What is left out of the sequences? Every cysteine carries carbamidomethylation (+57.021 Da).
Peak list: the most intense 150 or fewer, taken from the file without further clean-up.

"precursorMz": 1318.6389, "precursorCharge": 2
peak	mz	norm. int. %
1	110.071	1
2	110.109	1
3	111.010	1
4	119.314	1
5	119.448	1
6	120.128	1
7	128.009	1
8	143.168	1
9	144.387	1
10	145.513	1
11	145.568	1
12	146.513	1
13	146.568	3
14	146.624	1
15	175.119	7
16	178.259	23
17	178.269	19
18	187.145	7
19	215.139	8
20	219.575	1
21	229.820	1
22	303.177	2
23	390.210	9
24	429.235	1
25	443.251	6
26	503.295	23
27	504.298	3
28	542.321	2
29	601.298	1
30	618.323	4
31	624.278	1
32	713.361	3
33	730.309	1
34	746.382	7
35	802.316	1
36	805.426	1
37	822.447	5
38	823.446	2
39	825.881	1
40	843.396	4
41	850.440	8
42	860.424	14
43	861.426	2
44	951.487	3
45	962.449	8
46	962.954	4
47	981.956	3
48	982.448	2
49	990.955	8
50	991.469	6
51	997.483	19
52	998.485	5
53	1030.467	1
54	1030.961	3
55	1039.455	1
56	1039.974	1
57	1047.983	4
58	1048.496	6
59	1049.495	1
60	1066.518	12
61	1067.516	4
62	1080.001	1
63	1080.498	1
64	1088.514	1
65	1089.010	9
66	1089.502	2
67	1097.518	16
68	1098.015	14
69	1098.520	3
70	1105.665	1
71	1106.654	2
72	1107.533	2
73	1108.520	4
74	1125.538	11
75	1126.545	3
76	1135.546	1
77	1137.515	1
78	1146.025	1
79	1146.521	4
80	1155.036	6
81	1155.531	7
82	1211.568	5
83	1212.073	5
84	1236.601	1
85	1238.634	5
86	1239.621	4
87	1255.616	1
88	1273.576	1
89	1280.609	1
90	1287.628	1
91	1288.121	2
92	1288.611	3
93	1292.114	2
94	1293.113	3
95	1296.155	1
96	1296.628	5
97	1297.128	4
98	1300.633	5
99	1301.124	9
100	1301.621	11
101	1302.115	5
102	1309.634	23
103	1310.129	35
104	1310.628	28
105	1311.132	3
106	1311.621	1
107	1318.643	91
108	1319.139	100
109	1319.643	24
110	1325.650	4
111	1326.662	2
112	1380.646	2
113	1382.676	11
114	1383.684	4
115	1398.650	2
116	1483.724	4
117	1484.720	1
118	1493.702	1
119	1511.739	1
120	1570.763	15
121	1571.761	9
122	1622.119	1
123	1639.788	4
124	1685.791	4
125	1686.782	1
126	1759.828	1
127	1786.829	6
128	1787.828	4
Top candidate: TLIDVNGHTDSTGSLQHNQDLSQR
Confidence in the match: very high
Modified residues: none
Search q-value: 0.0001
Taxon: Rhizobium etli
Neutral mass: 2635.263 Da
Stretches of unproven order: T1-L2
Fragment matches:
precursor^2+i 1319.139
precursor^2 1318.643
precursor-H2O^2+i 1310.129
precursor-H2O^2+2i 1310.628
precursor^2+2i 1319.643
y4 503.295
precursor-H2O^2 1309.634
y8 997.483
y20^2 1097.518
y14 1570.763
y7 860.424
y20^2+i 1098.015
b10 1066.518
y12 1382.676
y9 1125.538
y20-NH3^2 1089.010
y14+i 1571.761
y3 390.210
y18^2 990.955
b2 215.139
y17^2 962.449
b8 850.440
y21^2+i 1155.531
y1 175.119
a2 187.145
y6 746.382
b4 443.251
y21^2 1155.036
y16 1786.829
y22^2+i 1212.073
a8 822.447
y8+i 998.485
y10 1238.634
y22^2 1211.568
y21-NH3^2 1146.521
y19^2 1047.983
y17^2+i 962.954
y15 1685.791
y13 1483.724
y11 1325.650
y16+i 1787.828
y5 618.323
y12+i 1383.684
y15^2 843.396
y9-NH3 1108.520
b10+i 1067.516
b16 1639.788
y20^2+2i 1098.520
y4+i 504.298
precursor-H2O^2+3i 1311.132
b9 951.487
y18-H2O^2 981.956
y9+i 1126.545
y2 303.177
b14-H2O 1380.646
y9-H2O 1107.533
b5 542.321
b14 1398.650
y11+i 1326.662
a8+i 823.446
y7+i 861.426
y21-H2O^2 1146.025
b15 1511.739
y19-NH3^2 1039.455
y15+i 1686.782
y13+i 1484.720
y20-H2O^2 1088.514
b11-H2O 1135.546
b17-NH3 1759.828
b12-H2O 1236.601
immonium H 110.071
y5-NH3 601.298

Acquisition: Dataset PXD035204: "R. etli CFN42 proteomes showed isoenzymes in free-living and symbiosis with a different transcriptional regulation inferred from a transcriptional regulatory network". This one is from Rhizobium etli CFN 42. Conditions of this sample: strain: CFN42; material: free-living cells; setting: free-living culture; time: 6 h growth; medium: minimal medium with ammonium chloride and succinate. The proteins had been digested by trypsin. How were the spectra acquired? On LTQ, using HCD.